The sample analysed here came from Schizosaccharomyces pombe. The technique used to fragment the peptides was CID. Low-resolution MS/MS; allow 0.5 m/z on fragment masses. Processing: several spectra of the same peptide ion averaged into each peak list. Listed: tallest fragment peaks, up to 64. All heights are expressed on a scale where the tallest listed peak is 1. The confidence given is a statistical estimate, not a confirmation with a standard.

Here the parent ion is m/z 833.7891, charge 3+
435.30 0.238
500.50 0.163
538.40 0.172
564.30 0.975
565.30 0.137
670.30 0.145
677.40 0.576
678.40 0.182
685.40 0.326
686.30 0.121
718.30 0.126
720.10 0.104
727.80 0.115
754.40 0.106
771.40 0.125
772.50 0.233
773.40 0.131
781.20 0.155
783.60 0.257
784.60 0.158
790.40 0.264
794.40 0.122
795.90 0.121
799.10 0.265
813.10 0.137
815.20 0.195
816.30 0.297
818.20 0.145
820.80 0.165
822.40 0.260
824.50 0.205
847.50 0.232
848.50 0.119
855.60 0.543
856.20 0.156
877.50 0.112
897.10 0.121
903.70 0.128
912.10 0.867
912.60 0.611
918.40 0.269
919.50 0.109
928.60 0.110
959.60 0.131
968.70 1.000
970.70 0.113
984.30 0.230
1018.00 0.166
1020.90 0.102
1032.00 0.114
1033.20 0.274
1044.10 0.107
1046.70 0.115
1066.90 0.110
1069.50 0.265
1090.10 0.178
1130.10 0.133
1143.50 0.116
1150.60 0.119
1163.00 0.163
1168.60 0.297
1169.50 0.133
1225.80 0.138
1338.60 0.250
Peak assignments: 968.70 b_19++, 564.30 y_4, 912.10 b_18++, 677.40 y_5, 855.60 b_17++, 685.40 b_6, 816.30 y_15++, 1168.60 b_11, 1033.20 b_20++, 918.40 y_8, 1069.50 b_10, 790.40 y_6, 1338.60 b_13, 435.30 y_3, 772.50 b_7 or y_14++, 847.50 y_7, 678.40 y_5 M+1, 538.40 b_5, 1225.80 b_12, 565.30 y_4 M+1, 1169.50 b_11 M+1, 686.30 b_6 M+1, 848.50 y_7 M+1, 1046.70 y_9, 919.50 y_8 M+1, 754.40 b_7-H2O
Leading candidate: VPEVIFSPSIVGIDQAGILEIM[+15.9949]R
ID confidence: secure
Not ruled out: none in contention
Mods: oxidation on M22
Chemical formula: C113H187N27O34S
Monoisotopic mass: 2498.3454 Da
Intensity explained: 57%
Backbone bonds with an ion: 14 of 22
Protein: Actin-like protein arp5 (arp5, Q9Y7X8)
Location: 598-620
Species: Schizosaccharomyces pombe
Residues whose order the peaks leave open: V1-I5, S7-P8, S9-I10, I21-R23